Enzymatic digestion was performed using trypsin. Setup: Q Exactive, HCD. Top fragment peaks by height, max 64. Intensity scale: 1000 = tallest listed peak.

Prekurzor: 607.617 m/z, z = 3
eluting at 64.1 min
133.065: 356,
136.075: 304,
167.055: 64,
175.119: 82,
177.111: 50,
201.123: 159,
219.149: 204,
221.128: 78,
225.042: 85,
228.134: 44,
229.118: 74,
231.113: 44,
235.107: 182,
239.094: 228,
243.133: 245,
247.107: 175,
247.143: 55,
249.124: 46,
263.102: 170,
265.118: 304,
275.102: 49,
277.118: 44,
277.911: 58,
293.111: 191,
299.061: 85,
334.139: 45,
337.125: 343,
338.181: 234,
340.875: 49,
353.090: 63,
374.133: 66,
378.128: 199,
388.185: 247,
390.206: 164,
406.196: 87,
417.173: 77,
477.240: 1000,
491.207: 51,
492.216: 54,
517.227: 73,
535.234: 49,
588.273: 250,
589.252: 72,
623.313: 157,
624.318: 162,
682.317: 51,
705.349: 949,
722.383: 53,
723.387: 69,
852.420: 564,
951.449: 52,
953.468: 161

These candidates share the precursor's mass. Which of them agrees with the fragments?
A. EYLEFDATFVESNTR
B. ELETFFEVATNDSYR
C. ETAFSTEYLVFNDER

Answer: A, EYLEFDATFVESNTR. Counting the matched b and y ions gives 10 for A, 3 for B and 1 for C.

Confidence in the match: confident
Fragment ions: y(1) +R at 175.119, y(3) +NT at 390.206, y(4) +S at 477.240, y(6) +VE at 705.349, y(7) +F at 852.420, y(8) +T at 953.468, b(2) +EY at 293.111, b(3) +L at 406.196, b(4) +E at 535.234, b(5) +F at 682.317, y(5)-H2O at 588.273, y(5)-NH3 at 589.252, b(2)-H2O at 275.102, b(3)-H2O at 388.185, b(4)-H2O at 517.227, a(2) at 265.118, internal-VE-CO at 201.123, internal-FV-CO at 219.149, internal-TF-CO at 221.128, internal-VE at 229.118, internal-TF-H2O at 231.113, internal-FD-CO at 235.107, internal-LE at 243.133, internal-FV at 247.143, internal-TF at 249.124, internal-FD at 263.102, internal-EF at 277.118, internal-FDA at 334.139, immonium Y at 136.075